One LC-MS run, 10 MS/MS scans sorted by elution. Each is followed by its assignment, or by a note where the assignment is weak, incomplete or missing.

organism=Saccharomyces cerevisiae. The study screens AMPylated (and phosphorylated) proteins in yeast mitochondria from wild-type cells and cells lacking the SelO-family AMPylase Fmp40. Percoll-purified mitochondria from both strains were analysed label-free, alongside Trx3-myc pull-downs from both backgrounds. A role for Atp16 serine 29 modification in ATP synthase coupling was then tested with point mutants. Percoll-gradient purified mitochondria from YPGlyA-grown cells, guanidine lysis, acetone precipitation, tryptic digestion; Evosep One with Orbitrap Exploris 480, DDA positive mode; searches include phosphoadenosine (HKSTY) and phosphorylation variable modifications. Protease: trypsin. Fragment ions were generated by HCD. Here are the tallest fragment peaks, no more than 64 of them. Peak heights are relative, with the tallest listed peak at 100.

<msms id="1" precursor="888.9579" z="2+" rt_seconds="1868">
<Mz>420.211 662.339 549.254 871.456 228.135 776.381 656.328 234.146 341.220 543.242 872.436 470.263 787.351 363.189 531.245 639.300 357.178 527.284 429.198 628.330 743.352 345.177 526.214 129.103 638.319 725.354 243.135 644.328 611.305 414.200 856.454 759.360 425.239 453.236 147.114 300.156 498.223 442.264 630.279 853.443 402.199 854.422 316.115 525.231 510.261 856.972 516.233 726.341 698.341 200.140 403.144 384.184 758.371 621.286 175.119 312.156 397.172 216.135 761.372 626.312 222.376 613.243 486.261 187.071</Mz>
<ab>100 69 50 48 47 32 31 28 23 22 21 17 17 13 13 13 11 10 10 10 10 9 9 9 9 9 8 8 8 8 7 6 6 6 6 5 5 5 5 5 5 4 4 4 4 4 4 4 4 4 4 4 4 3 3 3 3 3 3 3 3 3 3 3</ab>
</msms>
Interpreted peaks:
  175.119 y1
  486.261 b4
  626.312 b6-H2O
  644.328 b6
  856.454 p-CH4SO 2+
Leading candidate: KELDSAM[Oxidation]AGDNAGVLLR isolated at M+1 (0.35)

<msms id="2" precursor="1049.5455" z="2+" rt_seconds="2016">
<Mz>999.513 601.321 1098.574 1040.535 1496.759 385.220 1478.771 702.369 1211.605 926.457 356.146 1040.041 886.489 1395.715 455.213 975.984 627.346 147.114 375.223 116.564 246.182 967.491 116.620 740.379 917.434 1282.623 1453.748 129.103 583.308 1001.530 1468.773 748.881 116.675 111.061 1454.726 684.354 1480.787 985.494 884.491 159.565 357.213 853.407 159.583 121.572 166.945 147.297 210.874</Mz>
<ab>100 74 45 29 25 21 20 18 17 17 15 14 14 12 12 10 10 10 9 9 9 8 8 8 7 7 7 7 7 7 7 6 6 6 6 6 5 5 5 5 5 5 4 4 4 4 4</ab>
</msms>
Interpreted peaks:
  129.103 y1-H2O
  147.114 y1
  246.182 y2
  356.146 internal PEE
  357.213 y3-H2O
  375.223 y3
  385.220 b3
  455.213 internal PEEV
  583.308 y5-H2O
  601.321 y5
  627.346 b5
  684.354 y6-H2O
  702.369 y6
  740.379 b13-NH3 2+
  748.881 b13 2+
  853.407 b15-NH3 2+
  884.491 b7
  886.489 y8
  917.434 b16-H2O 2+
  926.457 b16 2+
  967.491 b17-NH3 2+
  975.984 b17 2+
  999.513 b8
  1001.530 y9
  1040.041 p-H2O 2+
  1040.535 p-NH3 2+
  1098.574 y10
  1211.605 b10
  1282.623 b11
  1395.715 b12
  1468.773 a13
  1478.771 b13-H2O
  1496.759 b13
Leading candidate: RLDIEKEDPDALTPEEVK isolated at M+1 (0.99)
Theoretical neutral mass: 2096.0637 Da
Matched intensity: 88%
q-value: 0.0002

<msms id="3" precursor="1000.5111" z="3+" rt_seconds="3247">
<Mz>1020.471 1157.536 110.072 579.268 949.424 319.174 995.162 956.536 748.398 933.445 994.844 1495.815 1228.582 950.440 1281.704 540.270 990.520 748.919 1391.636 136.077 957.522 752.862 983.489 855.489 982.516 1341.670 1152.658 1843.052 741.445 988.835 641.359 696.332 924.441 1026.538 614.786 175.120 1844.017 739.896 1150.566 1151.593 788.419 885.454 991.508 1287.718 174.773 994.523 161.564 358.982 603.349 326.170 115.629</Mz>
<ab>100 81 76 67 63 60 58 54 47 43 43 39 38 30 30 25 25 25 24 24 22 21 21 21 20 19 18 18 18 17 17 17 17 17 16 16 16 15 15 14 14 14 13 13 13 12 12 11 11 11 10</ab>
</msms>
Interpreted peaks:
  110.072 immonium H
  136.077 immonium Y
  175.120 y1
  319.174 y3
  326.170 internal PVE
  540.270 internal PVEVD
  579.268 y11 2+
  614.786 y12 2+
  641.359 b12 2+
  696.332 y13 2+
  739.896 b14-NH3 2+
  741.445 b7
  748.398 b14 2+
  752.862 y14 2+
  855.489 b8
  924.441 y17 2+
  949.424 y9
  956.536 b9
  990.520 b18 2+
  994.844 p-NH3 3+
  1020.471 y10
  1152.658 b11
  1157.536 y11
  1228.582 y12
  1281.704 b12
  1391.636 y13
  1495.815 b14
Leading candidate: RLGVIAMNTPVEVDIYAHANSTNVN[Deamidated]GSR (0.85)
Theoretical neutral mass: 2998.4931 Da
Error: +6.1 ppm
Matched intensity: 68%

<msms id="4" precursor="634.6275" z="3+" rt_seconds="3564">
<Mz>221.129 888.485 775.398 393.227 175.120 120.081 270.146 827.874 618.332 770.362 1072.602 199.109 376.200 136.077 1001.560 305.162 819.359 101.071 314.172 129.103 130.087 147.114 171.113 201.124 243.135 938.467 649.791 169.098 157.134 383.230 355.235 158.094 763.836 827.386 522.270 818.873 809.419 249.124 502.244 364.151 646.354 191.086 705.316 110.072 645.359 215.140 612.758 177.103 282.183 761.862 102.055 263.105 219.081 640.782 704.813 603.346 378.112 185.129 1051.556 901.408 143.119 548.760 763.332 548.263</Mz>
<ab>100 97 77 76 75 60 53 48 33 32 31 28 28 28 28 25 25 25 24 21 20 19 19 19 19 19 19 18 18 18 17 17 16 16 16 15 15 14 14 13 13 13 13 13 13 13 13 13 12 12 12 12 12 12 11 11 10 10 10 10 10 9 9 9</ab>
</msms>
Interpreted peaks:
  101.071 immonium Q
  102.055 immonium E
  120.081 immonium F
  129.103 y1-H2O
  130.087 y1-NH3
  147.114 y1
  221.129 a2
  249.124 b2
  364.151 b3
  640.782 y12-NH3 2+
  645.359 y6
  704.813 y13-NH3 2+
  705.316 y13-NH3 2+ iso1
Leading candidate: TFDLQSDANNILAQGEK and a calcium ion in place of two protons (+37.947 Da), position not fixed by the fragments (0.40)

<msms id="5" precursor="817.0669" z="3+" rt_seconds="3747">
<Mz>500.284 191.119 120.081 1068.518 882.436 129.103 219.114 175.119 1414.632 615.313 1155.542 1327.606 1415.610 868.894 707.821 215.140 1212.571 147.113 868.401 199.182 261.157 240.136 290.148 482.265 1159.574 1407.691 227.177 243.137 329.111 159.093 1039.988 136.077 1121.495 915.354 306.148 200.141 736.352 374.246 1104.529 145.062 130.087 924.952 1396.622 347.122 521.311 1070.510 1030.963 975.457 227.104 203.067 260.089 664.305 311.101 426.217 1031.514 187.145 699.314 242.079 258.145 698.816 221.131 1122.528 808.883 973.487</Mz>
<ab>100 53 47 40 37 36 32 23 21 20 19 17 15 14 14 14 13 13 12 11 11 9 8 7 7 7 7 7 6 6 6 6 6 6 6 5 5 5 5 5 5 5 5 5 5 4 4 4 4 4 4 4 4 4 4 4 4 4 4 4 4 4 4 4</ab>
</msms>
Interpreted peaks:
  120.081 immonium F
  129.103 y1-H2O
  130.087 y1-NH3
  147.113 y1
  215.140 a2
  243.137 b2
  261.157 y2
  374.246 y3
  482.265 b4-H2O
  500.284 b4
  521.311 y4
  868.401 y15 2+
  924.952 y16 2+
  975.457 y17 2+
  1030.963 y18-H2O 2+
  1031.514 b9-H2O
  1039.988 y18 2+
  1159.574 y20-H2O 2+
  1212.571 y10
Leading candidate: IEKETLPESTSLDSFNDFLNK with a sodium ion in place of a proton (+21.982 Da) (unlocalised) (0.90)

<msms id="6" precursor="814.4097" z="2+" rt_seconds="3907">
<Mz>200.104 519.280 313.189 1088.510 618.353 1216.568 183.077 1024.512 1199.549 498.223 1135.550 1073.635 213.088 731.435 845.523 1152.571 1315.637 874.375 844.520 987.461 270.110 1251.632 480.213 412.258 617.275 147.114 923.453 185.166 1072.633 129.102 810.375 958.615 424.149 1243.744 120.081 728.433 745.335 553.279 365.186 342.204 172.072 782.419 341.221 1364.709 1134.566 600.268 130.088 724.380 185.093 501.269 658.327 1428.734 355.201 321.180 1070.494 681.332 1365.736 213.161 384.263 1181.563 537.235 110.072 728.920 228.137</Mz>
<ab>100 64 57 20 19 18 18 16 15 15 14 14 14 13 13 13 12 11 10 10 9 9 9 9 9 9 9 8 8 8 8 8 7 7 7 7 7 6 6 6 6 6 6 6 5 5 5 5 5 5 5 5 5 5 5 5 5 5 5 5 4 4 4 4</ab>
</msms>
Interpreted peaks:
  110.072 immonium H
  129.102 y1-H2O
  130.088 y1-NH3
  147.114 y1
  183.077 b2-NH3
  185.166 internal LV-CO
  200.104 b2
  213.161 internal LV
  228.137 internal VQ
  313.189 b3
  341.221 internal QLV
  365.186 y3
  384.263 a4
  412.258 b4
  480.213 y4
  553.279 y5-CH4SO
  600.268 y10-NH3 2+
  617.275 y5
  658.327 y11 2+
  681.332 y6-CH4SO
  745.335 y6
  782.419 p-CH4SO 2+
  810.375 y7-CH4SO
  874.375 y7
  987.461 y8
  1024.512 y9-CH4SO
  1070.494 y9-H2O
  1088.510 y9
  1152.571 y10-CH4SO
  1199.549 y10-NH3
  1216.568 y10
  1251.632 y11-CH4SO
  1315.637 y11
  1428.734 y12
Leading candidate: AQLVQTLEQHDAM[Oxidation]K (0.99)
Theoretical neutral mass: 1626.8036 Da
Error: +0.8 ppm
Matched intensity: 59%
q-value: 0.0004

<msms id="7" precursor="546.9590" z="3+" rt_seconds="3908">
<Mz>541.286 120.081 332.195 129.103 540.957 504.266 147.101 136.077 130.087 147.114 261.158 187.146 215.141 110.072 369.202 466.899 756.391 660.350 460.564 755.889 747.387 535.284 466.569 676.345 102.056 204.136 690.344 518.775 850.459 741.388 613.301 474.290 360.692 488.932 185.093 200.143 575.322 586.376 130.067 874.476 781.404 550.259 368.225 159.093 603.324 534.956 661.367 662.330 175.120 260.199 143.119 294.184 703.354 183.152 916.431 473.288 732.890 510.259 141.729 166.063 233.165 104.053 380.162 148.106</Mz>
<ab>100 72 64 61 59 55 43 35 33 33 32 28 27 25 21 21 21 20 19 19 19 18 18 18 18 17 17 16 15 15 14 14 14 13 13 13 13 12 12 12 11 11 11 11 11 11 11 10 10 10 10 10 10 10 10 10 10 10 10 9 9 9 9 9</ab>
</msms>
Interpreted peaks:
  102.056 immonium E
  120.081 immonium F
  129.103 y1-H2O
  130.087 y1-NH3
  147.114 y1
  260.199 y2
  474.290 b4
  510.259 y10-NH3 2+
  518.775 y10 2+
  540.957 p-H2O 3+
  541.286 p-NH3 3+
  603.324 b5
  613.301 b11 2+
  660.350 b6
  690.344 b13 2+
  732.890 y14-H2O 2+
Leading candidate: RFGLEGLESVVPGIK with a calcium ion in place of two protons (+37.947 Da) (unlocalised) (0.30)

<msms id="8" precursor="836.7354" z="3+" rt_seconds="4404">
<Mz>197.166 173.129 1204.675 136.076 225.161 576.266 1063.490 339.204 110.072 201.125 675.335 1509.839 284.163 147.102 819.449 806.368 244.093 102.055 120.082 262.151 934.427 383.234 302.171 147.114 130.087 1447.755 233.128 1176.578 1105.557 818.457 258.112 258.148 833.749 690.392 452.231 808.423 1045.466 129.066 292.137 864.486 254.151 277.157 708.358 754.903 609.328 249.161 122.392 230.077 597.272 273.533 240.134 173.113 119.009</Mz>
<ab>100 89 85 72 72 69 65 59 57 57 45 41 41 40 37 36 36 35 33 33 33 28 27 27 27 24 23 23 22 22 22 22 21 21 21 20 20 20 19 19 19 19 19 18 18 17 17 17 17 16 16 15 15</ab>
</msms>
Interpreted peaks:
  102.055 immonium E
  130.087 y1-NH3
  147.114 y1
  173.129 a2
  201.125 b2
  258.148 y2-H2O
  284.163 b3-H2O
  302.171 b3
  383.234 b4-H2O
  576.266 y5
  675.335 y6
  806.368 y7
  934.427 y8
  1045.466 y9-H2O
  1063.490 y9
  1176.578 y10
Leading candidate: SITVAGSSGLSENEIEQMVNDAEK (0.90)
Theoretical neutral mass: 2507.1697 Da
Error: +5.8 ppm
Matched intensity: 36%
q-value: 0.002

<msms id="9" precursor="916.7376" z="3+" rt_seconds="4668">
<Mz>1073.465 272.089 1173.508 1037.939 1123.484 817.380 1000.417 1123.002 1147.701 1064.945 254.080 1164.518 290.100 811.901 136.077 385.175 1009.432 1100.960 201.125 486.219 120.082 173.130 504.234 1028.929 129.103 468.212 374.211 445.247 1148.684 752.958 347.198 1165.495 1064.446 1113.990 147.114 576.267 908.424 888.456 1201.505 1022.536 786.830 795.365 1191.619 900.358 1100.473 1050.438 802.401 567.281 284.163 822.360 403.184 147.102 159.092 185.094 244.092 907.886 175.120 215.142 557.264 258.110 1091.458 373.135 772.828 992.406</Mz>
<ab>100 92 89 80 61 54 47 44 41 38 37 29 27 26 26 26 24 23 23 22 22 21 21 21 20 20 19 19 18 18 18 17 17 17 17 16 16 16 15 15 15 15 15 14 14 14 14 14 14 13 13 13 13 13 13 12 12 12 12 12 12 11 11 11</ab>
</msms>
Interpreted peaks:
  129.103 y1-H2O
  147.114 y1
  173.130 internal SI-CO
  201.125 internal SI
  215.142 internal IT
  258.110 internal EQ
  272.089 b3-H2O
  290.100 b3
  347.198 y3
  385.175 b4-H2O
  403.184 b4
  486.219 b5-H2O
  504.234 b5
  576.267 y5
  1000.417 y18-H2O 2+
  1009.432 y18 2+
  1028.929 y19-H2O 2+
  1037.939 y19 2+
  1064.446 y20-H2O 2+
  1064.945 y20-NH3 2+
  1073.465 y20 2+
  1113.990 y21-H2O 2+
  1123.002 y21 2+
  1164.518 y22-H2O 2+
  1173.508 y22 2+
Leading candidate: DSSITVAGSSGLSENEIEQMVNDAEK, carrying a calcium ion in place of two protons (+37.947 Da) at an undetermined site (0.40)

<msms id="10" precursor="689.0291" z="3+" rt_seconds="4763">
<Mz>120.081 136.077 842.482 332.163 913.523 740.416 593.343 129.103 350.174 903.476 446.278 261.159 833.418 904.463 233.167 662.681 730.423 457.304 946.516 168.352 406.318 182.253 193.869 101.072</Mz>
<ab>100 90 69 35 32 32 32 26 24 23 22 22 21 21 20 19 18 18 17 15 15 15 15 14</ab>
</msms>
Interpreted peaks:
  101.072 immonium Q
  120.081 immonium F
  136.077 immonium Y
  233.167 internal FL-CO
  261.159 internal FL
  446.278 y4
  593.343 y5
  740.416 y6
  833.418 b7
  903.476 y7
  946.516 b8
Leading candidate: EVSRDVFLSQYFFTGLR isolated at M+1 (0.90)
Theoretical neutral mass: 2063.0476 Da
Matched intensity: 55%
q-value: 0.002